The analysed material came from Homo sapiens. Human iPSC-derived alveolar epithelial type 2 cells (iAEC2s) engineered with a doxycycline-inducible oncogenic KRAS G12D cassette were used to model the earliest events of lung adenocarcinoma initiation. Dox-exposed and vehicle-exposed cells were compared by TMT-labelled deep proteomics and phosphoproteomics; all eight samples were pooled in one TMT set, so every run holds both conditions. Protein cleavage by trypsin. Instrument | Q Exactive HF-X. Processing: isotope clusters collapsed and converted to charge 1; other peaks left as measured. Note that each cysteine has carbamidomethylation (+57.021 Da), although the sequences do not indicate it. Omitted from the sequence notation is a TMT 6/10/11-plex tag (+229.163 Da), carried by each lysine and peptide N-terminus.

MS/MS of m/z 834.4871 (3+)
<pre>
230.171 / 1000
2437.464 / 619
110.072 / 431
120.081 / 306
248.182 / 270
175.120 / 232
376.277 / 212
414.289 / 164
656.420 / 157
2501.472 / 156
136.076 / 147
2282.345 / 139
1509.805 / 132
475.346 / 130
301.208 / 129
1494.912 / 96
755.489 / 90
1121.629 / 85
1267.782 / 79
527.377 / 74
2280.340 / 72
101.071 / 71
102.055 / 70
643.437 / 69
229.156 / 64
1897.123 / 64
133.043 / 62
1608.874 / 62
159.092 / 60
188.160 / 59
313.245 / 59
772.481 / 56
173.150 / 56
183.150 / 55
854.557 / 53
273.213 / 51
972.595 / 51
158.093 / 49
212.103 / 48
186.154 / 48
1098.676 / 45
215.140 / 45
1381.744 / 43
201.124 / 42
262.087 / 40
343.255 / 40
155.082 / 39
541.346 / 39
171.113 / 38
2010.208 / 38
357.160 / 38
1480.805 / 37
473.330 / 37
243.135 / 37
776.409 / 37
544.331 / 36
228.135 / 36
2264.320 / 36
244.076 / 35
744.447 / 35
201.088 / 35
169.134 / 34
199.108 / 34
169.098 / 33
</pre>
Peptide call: ALLEVVQSGGKNIELAVM[+15.9949]R [99%]
Modified residues: oxidation on M18
Elemental formula: C104[13C]8H195N27[15N]2O32S
Precursor mass error: -2.3 ppm
Share of listed intensity explained: 36%
Cleavages seen: 9 of 18
Source protein: Proteasome subunit alpha type-7 (PSMA7, O14818)
Organism: Homo sapiens
Precursor neutral mass: 2500.439 Da
Stretches of unproven order: Q7-E14, A16-M18
What each peak is: immonium Q = 101.071; immonium E = 102.055; y(1)-NH3 = 158.093; y(1) = 175.120; cleaved tag = 230.171; a(1) = 273.213; b(1) = 301.208; b(2) = 414.289; b(3) = 527.377; y(5)-CH4SO = 541.346; b(4) = 656.420; b(5) = 755.489; b(6) = 854.557; b(14) = 1897.123; b(15) = 2010.208; precursor = 2501.472